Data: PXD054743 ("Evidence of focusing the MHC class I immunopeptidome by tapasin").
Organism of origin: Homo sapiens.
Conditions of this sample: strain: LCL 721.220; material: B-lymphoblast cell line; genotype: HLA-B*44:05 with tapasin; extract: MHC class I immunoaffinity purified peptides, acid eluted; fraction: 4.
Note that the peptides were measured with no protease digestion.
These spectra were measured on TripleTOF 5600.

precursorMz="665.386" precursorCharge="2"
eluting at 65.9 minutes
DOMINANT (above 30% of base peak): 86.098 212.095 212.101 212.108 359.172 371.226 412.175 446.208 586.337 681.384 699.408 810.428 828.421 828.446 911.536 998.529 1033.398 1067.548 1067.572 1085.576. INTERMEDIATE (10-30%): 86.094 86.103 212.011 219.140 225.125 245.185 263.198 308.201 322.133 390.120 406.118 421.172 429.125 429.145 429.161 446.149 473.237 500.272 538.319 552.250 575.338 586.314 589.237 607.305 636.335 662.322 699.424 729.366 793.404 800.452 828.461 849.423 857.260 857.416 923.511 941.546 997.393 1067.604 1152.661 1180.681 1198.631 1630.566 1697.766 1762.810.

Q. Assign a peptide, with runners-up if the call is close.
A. KEQSILELGSLL
Certainty: very high

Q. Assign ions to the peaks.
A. immonium L/I = 86.098, y2 = 245.185, y4-H2O = 371.226, b4 = 473.237, b5 = 586.314, b6-H2O = 681.384, b6 = 699.408, a7 = 800.452, b7-H2O = 810.428, b7 = 828.446, b8-H2O = 923.511, b8 = 941.546, b10-H2O = 1067.572, b10 = 1085.576

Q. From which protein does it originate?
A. 26S proteasome non-ATPase regulatory subunit 11 (PSMD11, O00231), residues 46 to 57.

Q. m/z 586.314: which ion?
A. The peak at m/z 586.314 is assigned to b5, which represents the first 5 residues (KEQSI), charge 1+.